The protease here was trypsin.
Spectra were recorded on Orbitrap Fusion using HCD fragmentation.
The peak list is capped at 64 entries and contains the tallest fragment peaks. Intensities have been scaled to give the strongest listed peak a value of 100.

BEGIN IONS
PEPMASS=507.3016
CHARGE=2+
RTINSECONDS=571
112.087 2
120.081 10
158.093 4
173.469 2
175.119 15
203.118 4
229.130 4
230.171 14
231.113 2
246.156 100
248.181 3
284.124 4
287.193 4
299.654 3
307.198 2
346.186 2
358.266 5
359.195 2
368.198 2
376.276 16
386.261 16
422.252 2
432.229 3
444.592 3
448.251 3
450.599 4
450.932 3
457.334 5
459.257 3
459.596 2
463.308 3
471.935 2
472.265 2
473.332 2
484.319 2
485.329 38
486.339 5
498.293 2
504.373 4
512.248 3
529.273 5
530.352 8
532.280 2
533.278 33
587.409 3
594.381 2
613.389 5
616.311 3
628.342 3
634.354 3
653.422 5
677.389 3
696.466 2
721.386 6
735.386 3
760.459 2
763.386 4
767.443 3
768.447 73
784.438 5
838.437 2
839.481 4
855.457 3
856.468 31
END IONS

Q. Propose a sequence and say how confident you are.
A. [TMT6plex]-GVVPADAR [confident, 99%]

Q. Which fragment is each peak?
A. 175.119: y1 | 246.156: y2 | 529.273: y5 | 628.342: y6 | 287.193: b1 | 386.261: b2 | 485.329: b3 | 653.422: b5 | 768.447: b6 | 839.481: b7 | 158.093: y1-NH3 | 229.130: y2-NH3 | 512.248: y5-NH3 | 358.266: a2 | 457.334: a3 | 498.293: prec-H2O 2+ | 284.124: int PAD | 112.087: immonium R-NH3 | 230.171: whole tag